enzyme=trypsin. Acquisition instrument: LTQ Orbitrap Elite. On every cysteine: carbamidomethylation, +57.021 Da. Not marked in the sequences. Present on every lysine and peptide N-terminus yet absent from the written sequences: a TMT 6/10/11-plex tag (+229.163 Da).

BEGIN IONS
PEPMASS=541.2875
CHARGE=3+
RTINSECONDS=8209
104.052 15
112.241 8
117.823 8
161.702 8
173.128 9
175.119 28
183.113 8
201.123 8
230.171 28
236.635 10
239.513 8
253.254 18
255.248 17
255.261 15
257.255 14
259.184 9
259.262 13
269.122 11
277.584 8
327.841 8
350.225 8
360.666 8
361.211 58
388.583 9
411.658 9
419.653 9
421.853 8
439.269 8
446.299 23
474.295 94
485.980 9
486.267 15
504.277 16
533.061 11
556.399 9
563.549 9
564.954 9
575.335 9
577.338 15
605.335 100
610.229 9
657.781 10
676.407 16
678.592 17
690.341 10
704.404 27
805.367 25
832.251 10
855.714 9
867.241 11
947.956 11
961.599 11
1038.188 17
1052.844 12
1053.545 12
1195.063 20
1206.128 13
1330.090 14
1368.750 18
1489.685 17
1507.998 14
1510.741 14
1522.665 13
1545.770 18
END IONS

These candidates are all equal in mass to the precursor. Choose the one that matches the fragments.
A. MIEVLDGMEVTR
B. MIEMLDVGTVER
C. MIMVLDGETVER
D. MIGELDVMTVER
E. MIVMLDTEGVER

(C)
The matched b and y ions number 4 for A, 4 for B, 8 for C, 4 for D and 6 for E.

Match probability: 0.99
Fragment ions: 605.335 is b3; 474.295 is b2; 361.211 is b1; 175.119 is y1; 230.171 is intact tag; 704.404 is b4; 805.367 is y7; 446.299 is a2; 676.407 is a4; 504.277 is y4; 104.052 is Imm-M; 577.338 is a3; 486.267 is y4-H2O; 690.341 is y6; 173.128 is internal-TV-CO; 183.113 is internal-TV-H2O; 201.123 is internal-TV